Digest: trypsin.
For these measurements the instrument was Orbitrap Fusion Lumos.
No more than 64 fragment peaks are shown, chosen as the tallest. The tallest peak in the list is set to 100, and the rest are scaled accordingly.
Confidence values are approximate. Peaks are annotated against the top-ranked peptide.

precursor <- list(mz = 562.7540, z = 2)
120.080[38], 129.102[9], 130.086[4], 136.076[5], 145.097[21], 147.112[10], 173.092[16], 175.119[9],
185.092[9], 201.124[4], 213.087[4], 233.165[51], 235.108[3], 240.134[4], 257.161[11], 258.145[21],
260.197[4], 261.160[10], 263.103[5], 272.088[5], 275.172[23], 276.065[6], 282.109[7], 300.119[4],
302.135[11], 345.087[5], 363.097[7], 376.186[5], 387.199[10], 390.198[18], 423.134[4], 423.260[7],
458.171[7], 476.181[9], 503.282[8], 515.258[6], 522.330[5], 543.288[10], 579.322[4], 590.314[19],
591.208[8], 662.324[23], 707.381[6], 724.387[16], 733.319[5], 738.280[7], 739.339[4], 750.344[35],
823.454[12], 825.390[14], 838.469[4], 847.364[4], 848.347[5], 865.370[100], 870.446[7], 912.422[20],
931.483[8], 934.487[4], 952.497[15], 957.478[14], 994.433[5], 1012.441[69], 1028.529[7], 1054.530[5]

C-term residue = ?
Arginine (R)

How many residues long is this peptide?
Number of residues: 9.

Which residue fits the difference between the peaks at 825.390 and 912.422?
gap=87.032; residue=serine (S); residue mass=87.032

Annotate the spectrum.
120.080 is Imm-F, 136.076 is Imm-Y, 175.119 is y1, 185.092 is a2, 213.087 is b2, 282.109 is b3-18, 300.119 is b3, 387.199 is y3, 515.258 is y4, 662.324 is y5, 825.390 is y6, 912.422 is y7

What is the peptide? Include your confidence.
1. DPSYFQPDR (confidence 99%)
Probable second peptide in the scan: IFDC[Carbamidomethyl]SLDQK, 2+, precursor 563.27. Ions: 147.112 is y1, 261.160 is b2, 275.172 is y2, 376.186 is b3, 390.198 is y3, 503.282 is y4, 590.314 is y5, 750.344 is y6, 865.370 is y7, 1012.441 is y8